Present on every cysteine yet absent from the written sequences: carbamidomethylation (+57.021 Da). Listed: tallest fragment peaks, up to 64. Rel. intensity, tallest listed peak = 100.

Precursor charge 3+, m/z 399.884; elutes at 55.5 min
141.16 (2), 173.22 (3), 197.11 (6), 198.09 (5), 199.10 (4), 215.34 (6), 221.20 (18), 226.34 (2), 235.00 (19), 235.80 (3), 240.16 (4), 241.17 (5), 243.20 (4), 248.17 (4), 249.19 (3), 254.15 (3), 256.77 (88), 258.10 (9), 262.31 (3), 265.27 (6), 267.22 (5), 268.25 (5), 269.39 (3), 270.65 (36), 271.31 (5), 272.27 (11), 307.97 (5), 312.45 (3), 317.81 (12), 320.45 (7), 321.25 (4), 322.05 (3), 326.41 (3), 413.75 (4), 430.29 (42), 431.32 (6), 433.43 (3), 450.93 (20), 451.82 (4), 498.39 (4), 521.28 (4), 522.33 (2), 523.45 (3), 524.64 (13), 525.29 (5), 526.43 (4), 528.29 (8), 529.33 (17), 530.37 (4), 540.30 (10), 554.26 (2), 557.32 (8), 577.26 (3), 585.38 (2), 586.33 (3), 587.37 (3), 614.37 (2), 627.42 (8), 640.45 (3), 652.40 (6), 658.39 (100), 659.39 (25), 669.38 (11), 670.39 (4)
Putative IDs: {"TRNPAEVPWK": 0.99}
Mods: none
Calculated monoisotopic mass: 1196.6302 Da
Cleavages seen: 5 of 9
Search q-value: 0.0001
Protein: Glyceraldehyde-3-phosphate dehydrogenase (B9G79_13380, A0A1Z3NAJ6)
Location: 76-85
Organism: Bdellovibrio bacteriovorus
Measured neutral mass: 1196.630 Da
Stretches of unproven order: T1-R2, P4-A5, P8-K10
Assigned peaks:
141.16 2 n/a
173.22 3 n/a
197.11 6 n/a
198.09 5 n/a
199.10 4 n/a
215.34 6 n/a
221.20 18 n/a
226.34 2 n/a
235.00 19 n/a
235.80 3 n/a
240.16 4 b2-H2O
241.17 5 b2-NH3
243.20 4 n/a
248.17 4 n/a
249.19 3 n/a
254.15 3 n/a
256.77 88 n/a
258.10 9 b2
262.31 3 n/a
265.27 6 n/a
267.22 5 n/a
268.25 5 n/a
269.39 3 n/a
270.65 36 b5^2
271.31 5 n/a
272.27 11 n/a
307.97 5 n/a
312.45 3 n/a
317.81 12 n/a
320.45 7 n/a
321.25 4 n/a
322.05 3 n/a
326.41 3 n/a
413.75 4 y7^2
430.29 42 y3
431.32 6 y3 13C
433.43 3 n/a
450.93 20 n/a
451.82 4 n/a
498.39 4 n/a
521.28 4 n/a
522.33 2 n/a
523.45 3 n/a
524.64 13 n/a
525.29 5 n/a
526.43 4 n/a
528.29 8 n/a
529.33 17 y4
530.37 4 y4 13C
540.30 10 b5
554.26 2 n/a
557.32 8 n/a
577.26 3 n/a
585.38 2 n/a
586.33 3 n/a
587.37 3 n/a
614.37 2 n/a
627.42 8 n/a
640.45 3 n/a
652.40 6 n/a
658.39 100 y5
659.39 25 y5 13C
669.38 11 b6
670.39 4 b6 13C

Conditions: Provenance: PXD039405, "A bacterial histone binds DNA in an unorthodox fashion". Experimental condition: organism: Bdellovibrio bacteriovorus; material: cells; extract: sucrose gradient top fraction (soluble cytosolic proteins); method: LTQ Orbitrap Velos, CID, 120 min stepped gradient. Cleavage enzyme: trypsin. Peptide fragmentation: CID. MS2 resolution: low (0.5 m/z tolerance).